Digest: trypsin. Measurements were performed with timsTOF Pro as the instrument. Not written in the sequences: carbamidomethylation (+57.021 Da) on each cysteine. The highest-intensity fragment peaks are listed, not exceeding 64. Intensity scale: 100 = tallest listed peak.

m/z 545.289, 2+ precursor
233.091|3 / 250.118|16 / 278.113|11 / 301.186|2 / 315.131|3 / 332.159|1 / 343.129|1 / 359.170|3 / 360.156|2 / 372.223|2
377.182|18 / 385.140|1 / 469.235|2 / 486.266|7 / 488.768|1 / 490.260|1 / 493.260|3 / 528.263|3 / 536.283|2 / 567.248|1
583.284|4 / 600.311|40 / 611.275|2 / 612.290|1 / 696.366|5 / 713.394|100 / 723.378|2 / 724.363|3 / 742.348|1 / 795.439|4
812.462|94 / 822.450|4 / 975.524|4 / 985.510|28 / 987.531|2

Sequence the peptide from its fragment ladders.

The precursor ion (m/z 545.289, charge 2+) has a neutral mass of 1088.563 Da.

For the y series, read from the C-terminus and start from water plus a proton (19.018):
y(n) 301.186: +282.168 = residues not identified by this step
y(n) 372.223: +71.037 = A
y(n) 486.266: +114.043 = N
y(n) 600.311: +114.045 = N
y(n) 713.394: +113.083 = L/I
y(n) 812.462: +99.068 = V
y(n) 975.524: +163.062 = Y
Going from the last y ion to the whole peptide (MH+): 114.05 = N

b series, read from the N-terminus, starting from a proton (1.007):
b2 278.113: +277.106 = a gap, perhaps N + Y
b3 377.182: +99.069 = V
b4 490.260: +113.078 = L/I

Partial sequence: NYVLNNA[282.168 Da]. Mass does not tell L from I, so L stands for either.

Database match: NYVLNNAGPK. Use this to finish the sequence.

GPK weighs 282.169, for the gap of 282.168.
Total: 1088.561 Da calculated, 1088.563 Da from the precursor.

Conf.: secure, 99%
Interpreted peaks:
a2: 250.118
b2: 278.113
y3: 301.186
b3-H2O: 359.170
b3-NH3: 360.156
y4: 372.223
b3: 377.182
y5-NH3: 469.235
y5: 486.266
b4: 490.260
parent-H2O++: 536.283
y6-NH3: 583.284
y6: 600.311
y7-NH3: 696.366
y7: 713.394
y8-NH3: 795.439
y8: 812.462
y9: 975.524